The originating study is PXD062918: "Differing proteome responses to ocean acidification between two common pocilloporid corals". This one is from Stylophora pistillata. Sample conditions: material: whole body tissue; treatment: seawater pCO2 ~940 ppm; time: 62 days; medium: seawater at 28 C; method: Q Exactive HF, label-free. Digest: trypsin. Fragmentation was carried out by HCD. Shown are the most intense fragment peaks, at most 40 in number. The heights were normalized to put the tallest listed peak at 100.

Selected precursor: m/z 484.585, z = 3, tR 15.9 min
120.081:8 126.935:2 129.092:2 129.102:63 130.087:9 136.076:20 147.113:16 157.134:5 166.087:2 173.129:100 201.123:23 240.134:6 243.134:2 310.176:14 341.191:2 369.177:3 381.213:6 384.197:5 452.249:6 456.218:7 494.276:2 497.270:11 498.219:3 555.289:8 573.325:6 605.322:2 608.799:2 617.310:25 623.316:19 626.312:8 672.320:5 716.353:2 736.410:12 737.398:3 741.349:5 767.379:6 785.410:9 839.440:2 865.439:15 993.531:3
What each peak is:
  147.113 y1+ +K
  310.176 y2+ +Y
  381.213 y3+ +A
  452.249 y4+ +A
  623.316 y6+ +GN
  736.410 y7+ +L
  865.439 y8+ +E
  993.531 y9+ +K
  497.270 y9++
  626.312 y11++ +EE
  201.123 b2+ +SL
  716.353 b6+
  129.102 y1-H2O+
  130.087 y1-NH3+
  617.310 y11-H2O++
  173.129 a2+
  243.134 int(LE)
  136.076 immonium Y
ID: SLEEKELGNAAYK [very high, 99%]
Mods: none; Chemical formula: C63H102N16O23; Backbone bonds with an ion: 9 of 12; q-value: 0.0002; Source protein: Stress-induced-phosphoprotein 1 (STIP1, A0A2B4SGF0); Position in protein: 233-245; Measured neutral mass: 1450.733 Da